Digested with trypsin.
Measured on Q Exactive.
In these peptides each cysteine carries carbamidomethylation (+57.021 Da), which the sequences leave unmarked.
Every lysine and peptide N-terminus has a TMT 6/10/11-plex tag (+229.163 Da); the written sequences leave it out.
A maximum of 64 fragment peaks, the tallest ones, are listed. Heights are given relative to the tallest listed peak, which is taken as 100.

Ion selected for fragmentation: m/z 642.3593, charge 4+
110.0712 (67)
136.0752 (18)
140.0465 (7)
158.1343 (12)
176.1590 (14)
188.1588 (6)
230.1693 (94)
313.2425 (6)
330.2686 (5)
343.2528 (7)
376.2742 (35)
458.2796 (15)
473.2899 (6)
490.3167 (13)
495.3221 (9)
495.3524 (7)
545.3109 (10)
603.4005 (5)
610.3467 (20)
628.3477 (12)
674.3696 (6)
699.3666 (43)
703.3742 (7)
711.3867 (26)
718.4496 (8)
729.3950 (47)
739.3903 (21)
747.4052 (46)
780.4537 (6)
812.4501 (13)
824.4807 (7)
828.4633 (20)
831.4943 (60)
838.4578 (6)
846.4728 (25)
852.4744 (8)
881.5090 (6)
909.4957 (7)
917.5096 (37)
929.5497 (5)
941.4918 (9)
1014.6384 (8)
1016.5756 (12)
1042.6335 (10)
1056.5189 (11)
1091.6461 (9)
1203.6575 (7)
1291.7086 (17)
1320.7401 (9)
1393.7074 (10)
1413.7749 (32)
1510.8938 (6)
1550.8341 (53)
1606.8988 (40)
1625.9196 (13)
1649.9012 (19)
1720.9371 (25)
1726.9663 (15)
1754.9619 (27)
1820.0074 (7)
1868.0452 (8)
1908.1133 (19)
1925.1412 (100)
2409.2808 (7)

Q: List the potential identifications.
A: LDSTTVAVHKDEIYCK, probability 99%

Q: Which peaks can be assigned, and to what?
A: 376.2742 y(1) | 699.3666 y(3) | 812.4501 y(4) | 941.4918 y(5) | 1056.5189 y(6) | 1413.7749 y(7) | 1550.8341 y(8) | 1649.9012 y(9) | 1720.9371 y(10) | 1820.0074 y(11) | 343.2528 b(1) | 458.2796 b(2) | 545.3109 b(3) | 747.4052 b(5) | 846.4728 b(6) | 917.5096 b(7) | 1016.5756 b(8) | 1510.8938 b(10) | 1625.9196 b(11) | 1754.9619 b(12) | 1868.0452 b(13) | 628.3477 b(4)-H2O | 729.3950 b(5)-H2O | 828.4633 b(6)-H2O | 1726.9663 a(12) | 473.2899 internal-KD | 495.3221 internal-HK | 610.3467 internal-HKD | 739.3903 internal-HKDE | 110.0712 Imm-H | 136.0752 Imm-Y | 230.1693 tag ion

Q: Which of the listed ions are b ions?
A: b1, b2, b3, b5, b6, b7, b8, b10, b11, b12 and b13.